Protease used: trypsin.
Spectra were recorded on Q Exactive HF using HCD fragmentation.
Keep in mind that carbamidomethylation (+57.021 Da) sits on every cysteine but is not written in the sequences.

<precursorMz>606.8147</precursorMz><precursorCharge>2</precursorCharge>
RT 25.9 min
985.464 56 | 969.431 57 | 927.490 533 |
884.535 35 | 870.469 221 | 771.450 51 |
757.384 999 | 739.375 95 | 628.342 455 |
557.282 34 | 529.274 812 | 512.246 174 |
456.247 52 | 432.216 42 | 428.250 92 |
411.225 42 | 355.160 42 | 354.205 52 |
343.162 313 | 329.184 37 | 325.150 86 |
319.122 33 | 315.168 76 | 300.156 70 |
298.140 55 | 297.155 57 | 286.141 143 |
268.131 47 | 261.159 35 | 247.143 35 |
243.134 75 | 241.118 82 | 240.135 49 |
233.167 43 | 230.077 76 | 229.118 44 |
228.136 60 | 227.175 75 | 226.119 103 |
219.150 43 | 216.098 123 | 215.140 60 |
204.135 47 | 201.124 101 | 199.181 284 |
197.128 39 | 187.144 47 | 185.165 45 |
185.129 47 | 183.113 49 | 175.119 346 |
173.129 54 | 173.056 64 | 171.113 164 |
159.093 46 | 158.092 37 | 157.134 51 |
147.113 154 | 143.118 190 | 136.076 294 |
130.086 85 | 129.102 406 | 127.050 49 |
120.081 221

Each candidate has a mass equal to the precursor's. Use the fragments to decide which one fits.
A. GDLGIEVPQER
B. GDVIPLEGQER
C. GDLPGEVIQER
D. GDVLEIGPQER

A
Matched fragment ions of the b and y series: 11 for A, 3 for B, 5 for C and 4 for D.

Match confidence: firm
Identified fragments: 143.118: internal LG-CO; 158.092: y1-NH3; 171.113: internal LG; 173.056: b2; 175.119: y1; 197.128: internal VP; 201.124: internal DL-CO; 215.140: internal IE-CO; 226.119: internal PQ; 229.118: internal DL; 243.134: internal IE; 268.131: b3-H2O; 286.141: b3; 300.156: internal GIE; 315.168: a4; 325.150: b4-H2O; 343.162: b4; 355.160: internal PQE; 428.250: a5; 432.216: y3; 456.247: b5; 512.246: y4-NH3; 529.274: y4; 628.342: y5; 739.375: y6-H2O; 757.384: y6; 870.469: y7; 927.490: y8